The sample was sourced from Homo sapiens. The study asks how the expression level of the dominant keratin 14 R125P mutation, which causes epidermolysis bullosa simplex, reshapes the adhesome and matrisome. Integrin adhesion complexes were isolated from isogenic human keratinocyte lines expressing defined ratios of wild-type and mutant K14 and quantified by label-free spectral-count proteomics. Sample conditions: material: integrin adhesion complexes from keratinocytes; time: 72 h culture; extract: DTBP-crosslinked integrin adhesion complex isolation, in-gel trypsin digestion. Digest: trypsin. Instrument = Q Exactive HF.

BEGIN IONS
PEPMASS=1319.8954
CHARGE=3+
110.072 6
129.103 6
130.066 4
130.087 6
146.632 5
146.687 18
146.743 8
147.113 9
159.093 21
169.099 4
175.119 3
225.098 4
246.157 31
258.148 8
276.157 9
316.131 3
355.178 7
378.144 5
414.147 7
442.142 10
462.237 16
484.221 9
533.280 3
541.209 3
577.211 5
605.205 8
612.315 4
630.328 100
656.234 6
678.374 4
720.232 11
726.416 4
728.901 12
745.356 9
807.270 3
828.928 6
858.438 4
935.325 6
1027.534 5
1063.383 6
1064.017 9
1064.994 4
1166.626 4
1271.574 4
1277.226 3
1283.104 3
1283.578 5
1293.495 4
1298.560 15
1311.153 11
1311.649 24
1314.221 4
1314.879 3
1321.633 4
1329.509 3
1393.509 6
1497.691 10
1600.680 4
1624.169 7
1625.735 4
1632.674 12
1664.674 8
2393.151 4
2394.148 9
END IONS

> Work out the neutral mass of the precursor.
3956.664 Da, calculated as (m/z − 1.00728) × 3.

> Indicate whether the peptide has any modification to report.
Yes. To report: acetylation on the N-terminus, oxidation on M1 and oxidation on M13.

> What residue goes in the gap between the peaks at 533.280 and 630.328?
Between the peaks lies a gap of 97.048, matching proline (P), for which the residue mass is 97.053.

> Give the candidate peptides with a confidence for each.
* [Acetyl]-M[Oxidation]DHYDSQQTNDYM[Oxidation]QPEEDWDRDLLLDPAWEK (prob. 99%)

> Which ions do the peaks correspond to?
110.072 immonium H, 129.103 y1-H2O, 130.066 y2-NH3²⁺, 130.087 y1-NH3, 147.113 y1, 159.093 immonium W, 169.099 int. PA, 258.148 y2-H2O, 276.157 y2, 316.131 int. WE, 355.178 int. PAW, 378.144 b3-CH4SO, 414.147 a3, 442.142 b3, 462.237 y3, 484.221 int. PAWE, 533.280 y4, 541.209 b4-CH4SO, 577.211 a4, 605.205 b4, 612.315 y5-H2O, 630.328 y5, 656.234 b5-CH4SO, 678.374 y11²⁺, 720.232 b5, 745.356 y6, 807.270 b6, 828.928 y13²⁺, 858.438 y7, 935.325 b7, 1063.383 b8, 1064.017 y17²⁺, 1298.560 parent-CH4SO³⁺, 1314.221 parent-NH3³⁺, 1329.509 b11-CH4SO, 1393.509 b11, 1664.674 b26²⁺